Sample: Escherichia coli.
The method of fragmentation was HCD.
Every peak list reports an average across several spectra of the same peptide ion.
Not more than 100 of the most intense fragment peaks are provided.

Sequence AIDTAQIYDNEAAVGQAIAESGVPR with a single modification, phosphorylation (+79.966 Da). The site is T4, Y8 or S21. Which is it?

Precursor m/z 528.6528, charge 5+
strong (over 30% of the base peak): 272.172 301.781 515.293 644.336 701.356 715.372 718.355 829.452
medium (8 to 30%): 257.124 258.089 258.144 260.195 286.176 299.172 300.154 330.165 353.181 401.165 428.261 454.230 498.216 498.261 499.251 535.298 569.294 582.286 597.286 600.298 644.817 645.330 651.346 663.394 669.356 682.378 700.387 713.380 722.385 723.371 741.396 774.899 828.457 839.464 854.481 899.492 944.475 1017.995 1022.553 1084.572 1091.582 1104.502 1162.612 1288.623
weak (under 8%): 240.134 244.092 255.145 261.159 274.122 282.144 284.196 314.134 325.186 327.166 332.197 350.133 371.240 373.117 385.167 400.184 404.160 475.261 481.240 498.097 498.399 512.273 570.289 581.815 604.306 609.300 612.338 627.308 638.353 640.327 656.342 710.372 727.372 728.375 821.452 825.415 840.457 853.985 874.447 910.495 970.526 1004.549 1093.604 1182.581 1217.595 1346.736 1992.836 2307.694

It is on Y8, making the peptide AIDTAQIY[+79.9663]DNEAAVGQAIAESGVPR. Ion(s) b(6) at 600.298 and b(7) at 713.380: match for Y8, no match for T4. The signal assigned to y(5) at 515.293, y(6) at 644.336 and y(7) at 715.372 is compatible with Y8 and not with S21.

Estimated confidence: 0.99
Peak assignments: 272.172 is y(2) | 371.240 is y(3) | 428.261 is y(4) | 515.293 is y(5) | 644.336 is y(6) | 715.372 is y(7) | 828.457 is y(8) | 899.492 is y(9) | 1084.572 is y(11) | 300.154 is b(3) | 600.298 is b(6) | 713.380 is b(7) | 255.145 is y(2)-NH3 | 627.308 is y(6)-NH3 | 282.144 is b(3)-H2O | 454.230 is b(5)-H2O | 582.286 is b(6)-H2O | 257.124 is internal-GQA | 299.172 is internal-AAVG | 330.165 is internal-IDT | 645.330 is y(6) M+1